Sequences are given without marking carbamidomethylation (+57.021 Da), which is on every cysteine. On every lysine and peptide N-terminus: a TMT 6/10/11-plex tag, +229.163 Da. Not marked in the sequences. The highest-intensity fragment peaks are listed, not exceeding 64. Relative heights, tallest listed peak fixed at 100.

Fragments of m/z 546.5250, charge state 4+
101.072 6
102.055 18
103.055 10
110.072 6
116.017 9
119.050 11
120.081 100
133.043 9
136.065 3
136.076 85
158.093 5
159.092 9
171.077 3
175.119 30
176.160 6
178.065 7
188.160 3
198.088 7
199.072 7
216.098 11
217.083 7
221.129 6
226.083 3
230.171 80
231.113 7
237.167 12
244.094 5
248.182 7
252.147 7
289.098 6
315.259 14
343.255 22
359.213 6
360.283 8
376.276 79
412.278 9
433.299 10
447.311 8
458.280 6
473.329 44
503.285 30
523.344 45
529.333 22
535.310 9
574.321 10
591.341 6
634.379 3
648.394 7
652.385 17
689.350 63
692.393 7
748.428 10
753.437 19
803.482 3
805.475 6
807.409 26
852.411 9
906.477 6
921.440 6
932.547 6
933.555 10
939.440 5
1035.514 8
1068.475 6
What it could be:
1) LCADYSENTFTEFK | high, 99%
PTMs: only the fixed ones
Molecular formula: C92[13C]8H149N19[15N]2O31S
Error: +2.3 ppm
Matched intensity: 64%
Source protein: Vitamin D-binding protein (GC, A0ABI7XRM3)
Residues: 406-419
Taxon: Felis catus
Measured neutral mass: 2182.071 Da
Explained peaks: y1+ (376.276); y2+ (523.344); y3+ (652.385); y4+ (753.437); b1+ (343.255); b2+ (503.285); b3+ (574.321); b4+ (689.350); b5+ (852.411); b6+ (939.440); y3-H2O+ (634.379); b6-H2O+ (921.440); a1+ (315.259); internal NT-H2O (198.088); internal SE-H2O (199.072); internal NT (216.098); internal SE (217.083); internal EN-H2O (226.083); internal EN (244.094); Imm-E (102.055); Imm-F (120.081); Imm-C(cam) (133.043); Imm-Y (136.076); tag ion (230.171)

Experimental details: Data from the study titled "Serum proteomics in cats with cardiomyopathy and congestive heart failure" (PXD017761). Taxonomy: Felis catus. Sample conditions: material: serum. Proteins were cut into peptides with trypsin. Acquired on Q Exactive.